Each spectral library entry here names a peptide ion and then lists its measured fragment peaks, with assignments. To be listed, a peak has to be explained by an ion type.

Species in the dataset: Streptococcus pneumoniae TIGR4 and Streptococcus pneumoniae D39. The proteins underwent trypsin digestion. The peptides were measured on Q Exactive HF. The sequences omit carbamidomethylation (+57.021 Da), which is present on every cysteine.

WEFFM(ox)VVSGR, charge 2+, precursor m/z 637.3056
120.081/38 "Imm-F"
159.091/100 "Imm-W"
175.119/25 "y1"
288.132/47 "a2"
316.129/63 "b2"
319.176/27 "y3"
418.243/28 "y4"
517.307/40 "y5"
600.350/40 "y6-CH4SO"
664.334/15 "y6"
747.411/57 "y7-CH4SO"
811.418/21 "y7"
894.482/84 "y8-CH4SO"
958.484/16 "y8"
Reliability: 99%